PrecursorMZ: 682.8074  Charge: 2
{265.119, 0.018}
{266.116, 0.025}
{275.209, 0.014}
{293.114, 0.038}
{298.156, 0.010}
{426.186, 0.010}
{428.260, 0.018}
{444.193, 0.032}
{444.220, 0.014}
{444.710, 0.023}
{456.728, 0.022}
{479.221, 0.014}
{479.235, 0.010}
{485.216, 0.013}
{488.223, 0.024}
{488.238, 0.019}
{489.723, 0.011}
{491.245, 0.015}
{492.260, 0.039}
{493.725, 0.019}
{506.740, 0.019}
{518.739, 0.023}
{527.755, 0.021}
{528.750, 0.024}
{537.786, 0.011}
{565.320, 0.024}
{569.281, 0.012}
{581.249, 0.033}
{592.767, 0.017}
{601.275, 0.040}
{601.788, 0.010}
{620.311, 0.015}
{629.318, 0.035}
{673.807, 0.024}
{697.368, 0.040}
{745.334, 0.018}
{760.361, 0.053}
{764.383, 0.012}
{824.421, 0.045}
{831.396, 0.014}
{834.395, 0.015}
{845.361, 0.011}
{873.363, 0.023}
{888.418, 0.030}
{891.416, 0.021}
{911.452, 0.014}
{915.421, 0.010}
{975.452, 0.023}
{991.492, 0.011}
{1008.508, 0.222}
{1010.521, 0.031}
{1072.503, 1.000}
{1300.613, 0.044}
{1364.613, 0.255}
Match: YEPSGAMHGIM[+15.9949]R [almost certain, 99%]
PTMs: oxidation on M11 | Theoretical neutral mass: 1363.6013 Da | Error: -0.8 ppm | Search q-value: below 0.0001 | Source protein: Threonine--tRNA ligase (thrS, B8GZS7) | Species: Caulobacter vibrioides | Neutral mass: 1363.600 Da | Residues the ladder does not order: G9-R12
Fragment matches: {"1072.50": "y10", "1364.61": "precursor", "1008.51": "y10-CH4SO", "760.36": "y6", "824.42": "y8-CH4SO", "601.28": "y11++", "492.26": "y4", "293.11": "b2", "629.32": "y5", "581.25": "internal PSGAMH", "444.19": "internal PSGAM", "888.42": "y8", "488.22": "y9++", "565.32": "y5-CH4SO", "673.81": "precursor-H2O++", "975.45": "y9", "444.71": "y8++", "873.36": "b8", "527.76": "y10-H2O++", "428.26": "y4-CH4SO", "265.12": "a2", "592.77": "y11-NH3++", "911.45": "y9-CH4SO", "479.22": "y9-H2O++", "831.40": "y7", "569.28": "y11-CH4SO++", "845.36": "a8"}

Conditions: The analysed material came from Caulobacter vibrioides NA1000. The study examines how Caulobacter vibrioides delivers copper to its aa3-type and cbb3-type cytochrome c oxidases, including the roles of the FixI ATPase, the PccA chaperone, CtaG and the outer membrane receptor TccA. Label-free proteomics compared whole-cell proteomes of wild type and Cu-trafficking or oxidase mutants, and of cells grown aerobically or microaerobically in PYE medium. The sample: strain: NA1000; material: whole cells. Digestion protease: trypsin. Recorded on timsTOF Pro.